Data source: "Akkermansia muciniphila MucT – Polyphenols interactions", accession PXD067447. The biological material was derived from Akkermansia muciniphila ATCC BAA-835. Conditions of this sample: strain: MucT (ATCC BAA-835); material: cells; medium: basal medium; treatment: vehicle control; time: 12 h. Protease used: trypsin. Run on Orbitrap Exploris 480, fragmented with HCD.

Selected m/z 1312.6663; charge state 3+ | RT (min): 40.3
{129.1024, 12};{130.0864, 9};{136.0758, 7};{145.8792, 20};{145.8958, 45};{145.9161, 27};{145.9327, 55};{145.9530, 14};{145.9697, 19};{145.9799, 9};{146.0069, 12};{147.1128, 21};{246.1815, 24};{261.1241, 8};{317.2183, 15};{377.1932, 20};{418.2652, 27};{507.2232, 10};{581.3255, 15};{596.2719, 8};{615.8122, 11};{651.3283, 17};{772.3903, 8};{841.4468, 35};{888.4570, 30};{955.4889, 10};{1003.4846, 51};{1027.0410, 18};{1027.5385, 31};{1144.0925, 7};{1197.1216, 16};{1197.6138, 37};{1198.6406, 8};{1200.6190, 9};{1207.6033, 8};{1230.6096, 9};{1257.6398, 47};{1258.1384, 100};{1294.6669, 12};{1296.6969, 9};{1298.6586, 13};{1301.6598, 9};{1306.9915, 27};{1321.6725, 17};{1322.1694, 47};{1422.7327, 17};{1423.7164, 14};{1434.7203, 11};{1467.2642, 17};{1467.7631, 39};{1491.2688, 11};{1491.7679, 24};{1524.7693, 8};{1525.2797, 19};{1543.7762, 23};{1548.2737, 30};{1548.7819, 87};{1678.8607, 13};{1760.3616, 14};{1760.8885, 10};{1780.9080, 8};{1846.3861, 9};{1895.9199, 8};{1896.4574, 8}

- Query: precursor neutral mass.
  3934.977 Da, obtained as 3 × (m/z − 1.00728).

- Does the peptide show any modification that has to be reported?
  Modifications to report: none.

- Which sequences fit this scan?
  GYRPVSIDDAGVALEPAGDFVRLDQPELNPYYTAVK - very strong, 99%

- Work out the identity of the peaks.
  {"147.11": "y1", "246.18": "y2", "317.22": "y3", "418.27": "y4", "581.33": "y5", "841.45": "y7", "955.49": "y8", "1197.61": "y10", "1294.67": "y11", "1422.73": "y12", "1027.04": "y17 2+", "1197.12": "y21 2+", "1467.26": "y27 2+", "1524.77": "y28 2+", "377.19": "b3", "888.46": "b8", "1003.48": "b9", "1230.61": "b12", "615.81": "b12 2+", "1301.66": "b13", "651.33": "b13 2+", "1543.78": "b15", "772.39": "b15 2+", "1257.64": "b24 2+", "1321.67": "b25 2+", "1434.72": "b27 2+", "1491.27": "b28 2+", "1548.27": "b29 2+", "129.10": "y1-H2O", "130.09": "y1-NH3", "1306.99": "precursor-NH3 3+", "261.12": "int PY", "596.27": "int PYYTA", "136.08": "immonium Y", "1027.54": "y17 2+ iso1", "1258.14": "b24 2+ iso1", "1322.17": "b25 2+ iso1", "1467.76": "y27 2+ iso1", "1491.77": "b28 2+ iso1", "1525.28": "y28 2+ iso1", "1548.78": "b29 2+ iso1"}

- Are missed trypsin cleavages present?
  The count is 1, after R22.